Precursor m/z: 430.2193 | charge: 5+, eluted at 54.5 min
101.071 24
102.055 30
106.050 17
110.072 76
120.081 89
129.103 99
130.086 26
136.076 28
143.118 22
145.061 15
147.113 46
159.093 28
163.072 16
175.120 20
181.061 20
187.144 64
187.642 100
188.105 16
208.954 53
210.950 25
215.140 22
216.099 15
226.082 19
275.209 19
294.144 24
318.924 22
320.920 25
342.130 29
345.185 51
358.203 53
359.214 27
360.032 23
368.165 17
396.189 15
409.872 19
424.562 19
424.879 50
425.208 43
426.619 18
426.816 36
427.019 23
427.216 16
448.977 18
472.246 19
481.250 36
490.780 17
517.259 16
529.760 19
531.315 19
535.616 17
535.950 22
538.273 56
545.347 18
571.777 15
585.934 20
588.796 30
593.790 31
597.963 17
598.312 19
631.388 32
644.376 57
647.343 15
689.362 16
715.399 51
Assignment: QNLGWSHEPFHVPEDVKK (strong)
Mods: none
Mass error: +0.2 ppm
Matched intensity: 42%
Neutral mass: 2146.060 Da
Stretches of unproven order: Q1-L3, G4-V12, P13-D15
Annotated peaks:
- y3^2, 187.642
- y1-H2O, 129.103
- F immonium, 120.081
- H immonium, 110.072
- y6^2, 358.203
- y6, 715.399
- y1, 147.113
- precursor-NH3^5, 426.816
- E immonium, 102.055
- int PED, 342.130
- W immonium, 159.093
- y1-NH3, 130.086
- a1, 101.071
- precursor-NH3^5 iso1, 427.019
- y2, 275.209
- b2-NH3, 226.082
- precursor-H2O^5, 426.619
- y15^3, 597.963
- precursor-NH3^5 iso2, 427.216
- b4-NH3, 396.189

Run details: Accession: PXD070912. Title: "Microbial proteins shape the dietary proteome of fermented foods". The sample: material: tempeh; extract: SDS lysate, S-Trap tryptic peptides. The peptides result from digestion with trypsin. Data were collected with HCD fragmentation on Orbitrap Exploris 480.